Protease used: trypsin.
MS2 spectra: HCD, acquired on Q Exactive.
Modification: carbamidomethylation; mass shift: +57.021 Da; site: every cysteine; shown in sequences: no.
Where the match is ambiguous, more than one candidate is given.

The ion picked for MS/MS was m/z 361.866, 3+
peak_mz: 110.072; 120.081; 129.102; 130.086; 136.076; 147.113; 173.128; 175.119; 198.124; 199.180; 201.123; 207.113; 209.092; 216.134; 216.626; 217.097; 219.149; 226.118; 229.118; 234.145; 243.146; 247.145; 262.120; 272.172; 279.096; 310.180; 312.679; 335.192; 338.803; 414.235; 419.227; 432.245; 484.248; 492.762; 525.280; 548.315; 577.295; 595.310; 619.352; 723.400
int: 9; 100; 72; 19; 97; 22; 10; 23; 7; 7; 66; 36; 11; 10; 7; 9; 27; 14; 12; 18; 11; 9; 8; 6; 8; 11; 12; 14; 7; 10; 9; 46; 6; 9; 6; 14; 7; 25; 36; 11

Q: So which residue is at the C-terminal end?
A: Lysine, symbol K.

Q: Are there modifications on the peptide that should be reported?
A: No, none.

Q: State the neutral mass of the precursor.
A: Using (m/z − 1.00728) × 3, the mass is 1082.576 Da.

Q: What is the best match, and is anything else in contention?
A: VFNKYPTSK (prob. 99%)

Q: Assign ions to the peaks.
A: 120.081: imm(F), 129.102: y_1-H2O, 130.086: y_1-NH3, 136.076: imm(Y), 147.113: y_1, 216.134: y_2-H2O, 216.626: y_4^2, 219.149: a_2, 234.145: y_2, 243.146: internal-NK, 247.145: b_2, 262.120: internal-FN, 335.192: y_3, 414.235: y_4-H2O, 419.227: y_7^2, 432.245: y_4, 484.248: y_8-NH3^2, 492.762: y_8^2, 577.295: y_5-H2O, 595.310: y_5, 723.400: y_6

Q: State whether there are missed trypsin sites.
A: The enzyme failed to cut after K4, giving a count of 1.